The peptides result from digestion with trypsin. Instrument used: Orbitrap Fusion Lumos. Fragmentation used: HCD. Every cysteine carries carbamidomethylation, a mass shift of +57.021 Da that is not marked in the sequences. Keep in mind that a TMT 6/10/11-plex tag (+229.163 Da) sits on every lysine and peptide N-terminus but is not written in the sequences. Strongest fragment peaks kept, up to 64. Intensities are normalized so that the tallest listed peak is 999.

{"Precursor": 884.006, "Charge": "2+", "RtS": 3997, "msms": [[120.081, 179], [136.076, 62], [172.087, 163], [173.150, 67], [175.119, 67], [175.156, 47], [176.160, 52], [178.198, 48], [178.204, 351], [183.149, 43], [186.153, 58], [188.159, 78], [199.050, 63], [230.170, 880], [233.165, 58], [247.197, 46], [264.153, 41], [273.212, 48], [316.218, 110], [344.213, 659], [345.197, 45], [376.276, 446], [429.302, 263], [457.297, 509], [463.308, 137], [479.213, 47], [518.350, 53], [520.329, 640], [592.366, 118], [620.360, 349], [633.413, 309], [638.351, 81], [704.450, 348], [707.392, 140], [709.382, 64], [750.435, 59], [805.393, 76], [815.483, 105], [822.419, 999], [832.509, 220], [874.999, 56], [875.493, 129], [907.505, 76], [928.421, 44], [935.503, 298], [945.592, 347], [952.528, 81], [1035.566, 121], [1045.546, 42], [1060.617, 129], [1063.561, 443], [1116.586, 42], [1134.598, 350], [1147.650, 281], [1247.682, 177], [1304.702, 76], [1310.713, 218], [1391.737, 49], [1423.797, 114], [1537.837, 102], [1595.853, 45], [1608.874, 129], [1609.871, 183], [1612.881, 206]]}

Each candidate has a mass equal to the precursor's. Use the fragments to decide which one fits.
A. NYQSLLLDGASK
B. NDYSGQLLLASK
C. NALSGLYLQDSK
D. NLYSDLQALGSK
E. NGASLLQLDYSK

Candidate D.

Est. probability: 99%
Marked peaks:
ion	m/z
imm Y	136.076
tag ion	230.170
a1	316.218
b1	344.213
y1	376.276
a2	429.302
b2	457.297
y2	463.308
LYSD internal	479.213
y3	520.329
a3	592.366
b3	620.360
y4	633.413
y5	704.450
b4	707.392
b5-NH3	805.393
y6-NH3	815.483
b5	822.419
y6	832.509
prec-H2O++	874.999
prec-NH3++	875.493
a6	907.505
b6	935.503
y7	945.592
a7	1035.566
b7-H2O	1045.546
y8	1060.617
b7	1063.561
b8-H2O	1116.586
b8	1134.598
y9	1147.650
b9	1247.682
b10	1304.702
y10	1310.713
b11	1391.737
y11	1423.797